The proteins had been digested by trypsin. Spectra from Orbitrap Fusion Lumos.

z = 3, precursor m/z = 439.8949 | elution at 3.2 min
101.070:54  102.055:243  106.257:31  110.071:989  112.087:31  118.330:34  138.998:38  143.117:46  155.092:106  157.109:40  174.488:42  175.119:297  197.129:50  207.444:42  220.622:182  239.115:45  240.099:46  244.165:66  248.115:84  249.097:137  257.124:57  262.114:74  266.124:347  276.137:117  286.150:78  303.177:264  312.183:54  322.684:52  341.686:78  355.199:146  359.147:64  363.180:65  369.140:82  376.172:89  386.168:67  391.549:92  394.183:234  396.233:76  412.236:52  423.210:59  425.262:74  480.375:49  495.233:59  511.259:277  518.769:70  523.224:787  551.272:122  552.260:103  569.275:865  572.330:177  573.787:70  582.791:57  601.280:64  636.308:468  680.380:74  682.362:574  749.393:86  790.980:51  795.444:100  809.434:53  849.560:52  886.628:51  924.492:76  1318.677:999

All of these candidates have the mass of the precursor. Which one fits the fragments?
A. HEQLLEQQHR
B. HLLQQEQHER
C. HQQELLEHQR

HQQELLEHQR, candidate C. The matched b and y ions number 3 for A, 3 for B and 14 for C.

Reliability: firm, 99%
Assigned peaks: 110.071 Imm-H; 569.275 y4; 523.224 b4; 682.362 y5; 636.308 b5; 266.124 b2; 175.119 y1; 303.177 y2; 102.055 Imm-E; 394.183 b3; 220.622 y3 2+; 249.097 b2-NH3; 551.272 y4-H2O; 276.137 y4-H2O 2+; 795.444 y6; 376.172 b3-H2O; 749.393 b6; 248.115 b2-H2O; 341.686 y5 2+; 286.150 y2-NH3; 924.492 y7; 262.114 b4 2+; 386.168 int. QQE; 495.233 a4; 423.210 y3-NH3; 257.124 int. QQ; 101.070 Imm-Q; 157.109 y1-H2O; 112.087 Imm-R-NH3